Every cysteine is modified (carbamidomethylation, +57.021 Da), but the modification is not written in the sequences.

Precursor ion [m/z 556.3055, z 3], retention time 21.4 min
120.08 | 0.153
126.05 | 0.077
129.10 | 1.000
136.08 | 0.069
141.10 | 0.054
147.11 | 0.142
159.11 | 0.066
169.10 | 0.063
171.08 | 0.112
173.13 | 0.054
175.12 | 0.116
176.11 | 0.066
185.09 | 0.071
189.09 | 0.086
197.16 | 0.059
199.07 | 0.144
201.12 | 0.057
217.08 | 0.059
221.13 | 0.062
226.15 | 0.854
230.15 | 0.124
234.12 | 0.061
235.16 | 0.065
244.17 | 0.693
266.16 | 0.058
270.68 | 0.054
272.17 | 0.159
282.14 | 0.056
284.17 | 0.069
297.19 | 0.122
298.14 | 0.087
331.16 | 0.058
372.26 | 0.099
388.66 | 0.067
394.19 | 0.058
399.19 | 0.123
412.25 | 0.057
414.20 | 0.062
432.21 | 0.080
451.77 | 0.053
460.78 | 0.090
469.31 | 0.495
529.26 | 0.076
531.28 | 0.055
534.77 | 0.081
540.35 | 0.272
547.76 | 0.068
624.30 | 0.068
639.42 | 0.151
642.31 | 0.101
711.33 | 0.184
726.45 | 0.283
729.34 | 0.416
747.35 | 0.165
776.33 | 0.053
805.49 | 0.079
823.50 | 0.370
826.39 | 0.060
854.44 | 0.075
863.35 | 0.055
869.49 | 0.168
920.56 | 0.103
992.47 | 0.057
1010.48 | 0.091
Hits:
1. ESVTKDSPPSVAPKPK (99%)
Elemental formula: C73H123N19O25
Precursor error: +0.6 ppm
Share of listed intensity explained: 76%
Bonds covered: 10 of 15
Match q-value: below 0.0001
Protein match: Ras GTPase-activating-like protein IQGAP1 (DPMN_106592, A0A9D4K591)
Protein positions: 105-120
Organism: Dreissena polymorpha
Measured neutral mass: 1665.895 Da
Matched peaks:
  129.10 y1-H2O
  141.10 int(AP-CO)
  147.11 y1
  169.10 int(AP)
  173.13 int(VT-CO)
  185.09 int(SP)
  189.09 a2
  199.07 b2-H2O
  201.12 int(VT)
  217.08 b2
  226.15 y2-H2O
  230.15 int(TK)
  235.16 y4(2+)
  244.17 y2
  270.68 y5(2+)
  282.14 int(SPP)
  297.19 int(APK)
  298.14 b3-H2O
  331.16 int(KDS)
  372.26 y3
  399.19 b4-H2O
  412.25 y8(2+)
  414.20 b8-NH3(2+)
  432.21 int(TKDS)
  451.77 y9-H2O(2+)
  460.78 y9(2+)
  469.31 y4
  540.35 y5
  639.42 y6
  642.31 b6-H2O
  726.45 y7
  729.34 b7-H2O
  747.35 b7
  805.49 y8-H2O
  823.50 y8
  826.39 b8-H2O
  920.56 y9
  1010.48 b10-H2O

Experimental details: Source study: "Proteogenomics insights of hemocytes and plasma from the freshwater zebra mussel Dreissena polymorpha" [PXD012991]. Sample source (organism): Dreissena polymorpha. Proteins were proteolysed with trypsin. The data come from Q Exactive.